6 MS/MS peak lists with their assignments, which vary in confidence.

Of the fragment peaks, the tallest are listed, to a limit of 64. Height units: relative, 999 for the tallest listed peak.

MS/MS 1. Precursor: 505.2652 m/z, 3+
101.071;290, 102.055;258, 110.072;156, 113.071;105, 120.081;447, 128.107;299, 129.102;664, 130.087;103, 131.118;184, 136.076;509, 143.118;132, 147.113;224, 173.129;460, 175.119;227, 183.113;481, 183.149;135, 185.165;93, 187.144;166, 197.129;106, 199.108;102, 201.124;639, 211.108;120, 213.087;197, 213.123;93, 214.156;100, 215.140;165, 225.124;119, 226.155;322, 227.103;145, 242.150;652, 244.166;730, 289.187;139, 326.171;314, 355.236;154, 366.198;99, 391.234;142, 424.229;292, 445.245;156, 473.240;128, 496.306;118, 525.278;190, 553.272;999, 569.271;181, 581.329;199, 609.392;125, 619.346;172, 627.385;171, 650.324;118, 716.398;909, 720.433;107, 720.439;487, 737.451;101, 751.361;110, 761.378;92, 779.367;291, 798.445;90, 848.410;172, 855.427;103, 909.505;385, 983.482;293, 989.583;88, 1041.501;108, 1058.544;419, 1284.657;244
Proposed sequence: EVGREPEPDLFPK at M+1 90%
Annotation:
101.071;290 = n/a, 102.055;258 = a1, 110.072;156 = n/a, 113.071;105 = n/a, 120.081;447 = imm. F, 128.107;299 = n/a, 129.102;664 = y1-H2O, 130.087;103 = y1-NH3, 131.118;184 = n/a, 136.076;509 = n/a, 143.118;132 = n/a, 147.113;224 = y1, 173.129;460 = n/a, 175.119;227 = n/a, 183.113;481 = n/a, 183.149;135 = n/a, 185.165;93 = n/a, 187.144;166 = n/a, 197.129;106 = n/a, 199.108;102 = n/a, 201.124;639 = a2, 211.108;120 = b2-H2O, 213.087;197 = n/a, 213.123;93 = n/a, 214.156;100 = n/a, 215.140;165 = n/a, 225.124;119 = n/a, 226.155;322 = y2-H2O, 227.103;145 = n/a, 242.150;652 = n/a, 244.166;730 = y2, 289.187;139 = n/a, 326.171;314 = int. PDL, 355.236;154 = n/a, 366.198;99 = n/a, 391.234;142 = y3, 424.229;292 = b4-H2O, 445.245;156 = n/a, 473.240;128 = int. PDLF, 496.306;118 = n/a, 525.278;190 = n/a, 553.272;999 = b5-H2O, 569.271;181 = n/a, 581.329;199 = n/a, 609.392;125 = n/a, 619.346;172 = y5, 627.385;171 = n/a, 650.324;118 = b6-H2O, 716.398;909 = y6, 720.433;107 = n/a, 720.439;487 = n/a, 737.451;101 = n/a, 751.361;110 = n/a, 761.378;92 = n/a, 779.367;291 = b7-H2O, 798.445;90 = n/a, 848.410;172 = n/a, 855.427;103 = n/a, 909.505;385 = n/a, 983.482;293 = n/a, 989.583;88 = n/a, 1041.501;108 = n/a, 1058.544;419 = n/a, 1284.657;244 = y11

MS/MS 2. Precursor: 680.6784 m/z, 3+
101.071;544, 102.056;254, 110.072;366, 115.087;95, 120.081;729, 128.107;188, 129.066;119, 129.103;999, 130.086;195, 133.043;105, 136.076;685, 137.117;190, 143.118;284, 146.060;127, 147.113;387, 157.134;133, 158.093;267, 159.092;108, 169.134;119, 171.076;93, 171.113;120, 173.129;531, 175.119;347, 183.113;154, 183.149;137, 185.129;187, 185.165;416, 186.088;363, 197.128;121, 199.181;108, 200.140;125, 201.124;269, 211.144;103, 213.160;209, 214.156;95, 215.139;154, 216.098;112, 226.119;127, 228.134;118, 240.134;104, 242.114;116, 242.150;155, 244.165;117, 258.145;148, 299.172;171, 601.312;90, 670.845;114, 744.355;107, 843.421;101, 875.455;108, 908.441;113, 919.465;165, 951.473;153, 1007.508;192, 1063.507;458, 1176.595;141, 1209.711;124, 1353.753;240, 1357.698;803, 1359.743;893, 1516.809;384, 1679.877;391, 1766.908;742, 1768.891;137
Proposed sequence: GSQSYYTVAHAITERVEK at M+1 70%
Annotation:
101.071;544 = imm. Q, 102.056;254 = imm. E, 110.072;366 = imm. H, 115.087;95 = n/a, 120.081;729 = n/a, 128.107;188 = n/a, 129.066;119 = n/a, 129.103;999 = y1-H2O, 130.086;195 = y1-NH3, 133.043;105 = n/a, 136.076;685 = imm. Y, 137.117;190 = n/a, 143.118;284 = n/a, 146.060;127 = n/a, 147.113;387 = y1, 157.134;133 = n/a, 158.093;267 = n/a, 159.092;108 = n/a, 169.134;119 = n/a, 171.076;93 = n/a, 171.113;120 = n/a, 173.129;531 = n/a, 175.119;347 = n/a, 183.113;154 = n/a, 183.149;137 = n/a, 185.129;187 = n/a, 185.165;416 = n/a, 186.088;363 = n/a, 197.128;121 = n/a, 199.181;108 = n/a, 200.140;125 = n/a, 201.124;269 = n/a, 211.144;103 = n/a, 213.160;209 = n/a, 214.156;95 = n/a, 215.139;154 = n/a, 216.098;112 = n/a, 226.119;127 = n/a, 228.134;118 = n/a, 240.134;104 = n/a, 242.114;116 = n/a, 242.150;155 = n/a, 244.165;117 = n/a, 258.145;148 = y2-H2O, 299.172;171 = n/a, 601.312;90 = n/a, 670.845;114 = n/a, 744.355;107 = n/a, 843.421;101 = n/a, 875.455;108 = n/a, 908.441;113 = n/a, 919.465;165 = n/a, 951.473;153 = n/a, 1007.508;192 = n/a, 1063.507;458 = n/a, 1176.595;141 = n/a, 1209.711;124 = n/a, 1353.753;240 = y12, 1357.698;803 = n/a, 1359.743;893 = n/a, 1516.809;384 = y13, 1679.877;391 = y14, 1766.908;742 = y15, 1768.891;137 = n/a

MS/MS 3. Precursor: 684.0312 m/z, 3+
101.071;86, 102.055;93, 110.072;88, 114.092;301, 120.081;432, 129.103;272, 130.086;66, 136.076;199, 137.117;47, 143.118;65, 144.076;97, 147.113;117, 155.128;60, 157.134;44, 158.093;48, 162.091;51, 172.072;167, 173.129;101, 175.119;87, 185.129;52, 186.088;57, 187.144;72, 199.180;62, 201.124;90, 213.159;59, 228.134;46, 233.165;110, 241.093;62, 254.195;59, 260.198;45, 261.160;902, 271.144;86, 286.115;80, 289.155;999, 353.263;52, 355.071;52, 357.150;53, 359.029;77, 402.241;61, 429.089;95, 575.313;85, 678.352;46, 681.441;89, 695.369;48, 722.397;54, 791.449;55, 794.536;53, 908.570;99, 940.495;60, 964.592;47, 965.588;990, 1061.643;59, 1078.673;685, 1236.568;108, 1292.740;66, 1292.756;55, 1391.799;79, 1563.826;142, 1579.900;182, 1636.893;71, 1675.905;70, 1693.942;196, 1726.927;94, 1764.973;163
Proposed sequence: [+57.0215]-GGNANSTVTEVLKDIYALK 70%
Annotation:
101.071;86 = n/a, 102.055;93 = imm. E, 110.072;88 = n/a, 114.092;301 = n/a, 120.081;432 = n/a, 129.103;272 = y1-H2O, 130.086;66 = y1-NH3, 136.076;199 = imm. Y, 137.117;47 = n/a, 143.118;65 = n/a, 144.076;97 = a2, 147.113;117 = y1, 155.128;60 = n/a, 157.134;44 = n/a, 158.093;48 = n/a, 162.091;51 = n/a, 172.072;167 = b2, 173.129;101 = n/a, 175.119;87 = n/a, 185.129;52 = n/a, 186.088;57 = n/a, 187.144;72 = n/a, 199.180;62 = n/a, 201.124;90 = n/a, 213.159;59 = n/a, 228.134;46 = n/a, 233.165;110 = n/a, 241.093;62 = n/a, 254.195;59 = n/a, 260.198;45 = y2, 261.160;902 = n/a, 271.144;86 = n/a, 286.115;80 = b3, 289.155;999 = n/a, 353.263;52 = n/a, 355.071;52 = n/a, 357.150;53 = b4, 359.029;77 = n/a, 402.241;61 = n/a, 429.089;95 = n/a, 575.313;85 = n/a, 678.352;46 = p-NH3(3+), 681.441;89 = n/a, 695.369;48 = n/a, 722.397;54 = y6, 791.449;55 = n/a, 794.536;53 = n/a, 908.570;99 = n/a, 940.495;60 = n/a, 964.592;47 = n/a, 965.588;990 = n/a, 1061.643;59 = n/a, 1078.673;685 = n/a, 1236.568;108 = n/a, 1292.740;66 = y11, 1292.756;55 = n/a, 1391.799;79 = y12, 1563.826;142 = n/a, 1579.900;182 = y14, 1636.893;71 = n/a, 1675.905;70 = y15-H2O, 1693.942;196 = y15, 1726.927;94 = n/a, 1764.973;163 = y16

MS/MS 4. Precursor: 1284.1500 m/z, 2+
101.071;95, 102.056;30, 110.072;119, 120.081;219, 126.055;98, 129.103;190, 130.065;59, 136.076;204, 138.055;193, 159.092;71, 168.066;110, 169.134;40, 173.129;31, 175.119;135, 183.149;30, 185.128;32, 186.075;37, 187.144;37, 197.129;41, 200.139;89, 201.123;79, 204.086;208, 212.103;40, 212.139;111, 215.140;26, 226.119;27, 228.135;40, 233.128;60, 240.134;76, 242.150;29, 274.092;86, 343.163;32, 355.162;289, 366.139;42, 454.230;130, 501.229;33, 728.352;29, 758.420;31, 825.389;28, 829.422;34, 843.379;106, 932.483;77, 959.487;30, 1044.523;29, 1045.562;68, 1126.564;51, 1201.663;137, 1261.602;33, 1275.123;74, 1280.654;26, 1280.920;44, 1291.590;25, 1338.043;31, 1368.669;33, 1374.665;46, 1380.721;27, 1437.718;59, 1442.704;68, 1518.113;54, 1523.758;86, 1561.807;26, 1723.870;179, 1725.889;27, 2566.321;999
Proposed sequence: EAAAKEQDPNAASLLDIFSYWVK at M+1 60%
Annotation:
101.071;95 = imm. Q, 102.056;30 = a1, 110.072;119 = n/a, 120.081;219 = imm. F, 126.055;98 = n/a, 129.103;190 = y1-H2O, 130.065;59 = n/a, 136.076;204 = imm. Y, 138.055;193 = n/a, 159.092;71 = imm. W, 168.066;110 = n/a, 169.134;40 = n/a, 173.129;31 = n/a, 175.119;135 = n/a, 183.149;30 = n/a, 185.128;32 = n/a, 186.075;37 = n/a, 187.144;37 = n/a, 197.129;41 = n/a, 200.139;89 = n/a, 201.123;79 = n/a, 204.086;208 = n/a, 212.103;40 = n/a, 212.139;111 = n/a, 215.140;26 = n/a, 226.119;27 = n/a, 228.135;40 = n/a, 233.128;60 = n/a, 240.134;76 = n/a, 242.150;29 = n/a, 274.092;86 = n/a, 343.163;32 = b4, 355.162;289 = n/a, 366.139;42 = n/a, 454.230;130 = b5-NH3, 501.229;33 = n/a, 728.352;29 = b7, 758.420;31 = n/a, 825.389;28 = b8-H2O, 829.422;34 = y6, 843.379;106 = b8, 932.483;77 = n/a, 959.487;30 = n/a, 1044.523;29 = n/a, 1045.562;68 = n/a, 1126.564;51 = n/a, 1201.663;137 = n/a, 1261.602;33 = n/a, 1275.123;74 = p-NH3(2+), 1280.654;26 = n/a, 1280.920;44 = n/a, 1291.590;25 = n/a, 1338.043;31 = n/a, 1368.669;33 = n/a, 1374.665;46 = n/a, 1380.721;27 = n/a, 1437.718;59 = n/a, 1442.704;68 = n/a, 1518.113;54 = n/a, 1523.758;86 = n/a, 1561.807;26 = n/a, 1723.870;179 = n/a, 1725.889;27 = n/a, 2566.321;999 = n/a

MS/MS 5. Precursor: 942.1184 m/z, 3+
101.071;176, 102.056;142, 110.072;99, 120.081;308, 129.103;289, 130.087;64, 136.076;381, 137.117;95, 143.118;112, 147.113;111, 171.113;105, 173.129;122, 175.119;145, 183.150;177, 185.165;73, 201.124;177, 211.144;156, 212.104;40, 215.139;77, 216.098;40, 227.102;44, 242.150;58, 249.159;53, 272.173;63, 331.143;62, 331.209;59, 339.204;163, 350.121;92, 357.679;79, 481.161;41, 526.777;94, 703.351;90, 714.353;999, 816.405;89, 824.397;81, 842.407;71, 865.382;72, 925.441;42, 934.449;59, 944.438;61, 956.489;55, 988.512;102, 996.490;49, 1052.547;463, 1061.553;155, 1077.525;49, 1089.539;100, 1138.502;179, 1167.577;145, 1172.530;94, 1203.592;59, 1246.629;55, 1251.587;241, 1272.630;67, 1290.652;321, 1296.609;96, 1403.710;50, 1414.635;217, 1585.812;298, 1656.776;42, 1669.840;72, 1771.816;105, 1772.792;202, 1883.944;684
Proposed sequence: SMLDGYRPSMLYIEDPLQPGNDVGR at M+1 90%
Annotation:
101.071;176 = imm. Q, 102.056;142 = imm. E, 110.072;99 = n/a, 120.081;308 = n/a, 129.103;289 = n/a, 130.087;64 = n/a, 136.076;381 = imm. Y, 137.117;95 = n/a, 143.118;112 = n/a, 147.113;111 = n/a, 171.113;105 = n/a, 173.129;122 = n/a, 175.119;145 = y1, 183.150;177 = n/a, 185.165;73 = n/a, 201.124;177 = n/a, 211.144;156 = n/a, 212.104;40 = n/a, 215.139;77 = n/a, 216.098;40 = n/a, 227.102;44 = n/a, 242.150;58 = n/a, 249.159;53 = n/a, 272.173;63 = n/a, 331.143;62 = n/a, 331.209;59 = y3, 339.204;163 = int. PLQ, 350.121;92 = n/a, 357.679;79 = y7(2+), 481.161;41 = n/a, 526.777;94 = y10(2+), 703.351;90 = n/a, 714.353;999 = y7, 816.405;89 = n/a, 824.397;81 = y8-H2O, 842.407;71 = y8, 865.382;72 = n/a, 925.441;42 = n/a, 934.449;59 = n/a, 944.438;61 = n/a, 956.489;55 = n/a, 988.512;102 = n/a, 996.490;49 = n/a, 1052.547;463 = y10, 1061.553;155 = n/a, 1077.525;49 = n/a, 1089.539;100 = n/a, 1138.502;179 = b10, 1167.577;145 = y11, 1172.530;94 = n/a, 1203.592;59 = n/a, 1246.629;55 = n/a, 1251.587;241 = b11, 1272.630;67 = n/a, 1290.652;321 = n/a, 1296.609;96 = y12, 1403.710;50 = n/a, 1414.635;217 = n/a, 1585.812;298 = n/a, 1656.776;42 = b14, 1669.840;72 = n/a, 1771.816;105 = b15, 1772.792;202 = n/a, 1883.944;684 = n/a

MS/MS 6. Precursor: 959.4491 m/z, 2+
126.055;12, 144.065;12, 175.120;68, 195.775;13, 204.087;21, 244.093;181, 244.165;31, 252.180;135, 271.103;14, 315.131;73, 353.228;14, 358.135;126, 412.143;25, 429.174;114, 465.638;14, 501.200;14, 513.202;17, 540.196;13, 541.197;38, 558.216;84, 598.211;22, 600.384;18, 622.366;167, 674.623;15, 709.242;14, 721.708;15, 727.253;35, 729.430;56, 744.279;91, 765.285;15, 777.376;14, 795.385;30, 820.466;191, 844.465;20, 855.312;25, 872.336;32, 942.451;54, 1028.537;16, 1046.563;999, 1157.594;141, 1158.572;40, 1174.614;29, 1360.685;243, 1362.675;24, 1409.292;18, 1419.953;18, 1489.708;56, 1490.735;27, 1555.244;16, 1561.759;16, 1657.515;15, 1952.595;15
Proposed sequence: DQNAEGEQPEPTPATTPK[+8.0142] 99%
Annotation:
126.055;12 = n/a, 144.065;12 = n/a, 175.120;68 = n/a, 195.775;13 = n/a, 204.087;21 = n/a, 244.093;181 = b2, 244.165;31 = n/a, 252.180;135 = y2, 271.103;14 = n/a, 315.131;73 = int. NAE, 353.228;14 = y3, 358.135;126 = b3, 412.143;25 = b4-NH3, 429.174;114 = b4, 465.638;14 = n/a, 501.200;14 = n/a, 513.202;17 = n/a, 540.196;13 = n/a, 541.197;38 = n/a, 558.216;84 = b5, 598.211;22 = b6-NH3, 600.384;18 = n/a, 622.366;167 = y6, 674.623;15 = n/a, 709.242;14 = n/a, 721.708;15 = n/a, 727.253;35 = b7-NH3, 729.430;56 = n/a, 744.279;91 = b7, 765.285;15 = n/a, 777.376;14 = n/a, 795.385;30 = n/a, 820.466;191 = y8, 844.465;20 = n/a, 855.312;25 = b8-NH3, 872.336;32 = b8, 942.451;54 = n/a, 1028.537;16 = n/a, 1046.563;999 = y10, 1157.594;141 = y11-NH3, 1158.572;40 = n/a, 1174.614;29 = y11, 1360.685;243 = y13, 1362.675;24 = n/a, 1409.292;18 = n/a, 1419.953;18 = n/a, 1489.708;56 = n/a, 1490.735;27 = n/a, 1555.244;16 = n/a, 1561.759;16 = n/a, 1657.515;15 = n/a, 1952.595;15 = n/a

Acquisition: Origin (species): Gallus gallus. Proteins were proteolysed with trypsin. Acquired on LTQ Orbitrap Velos.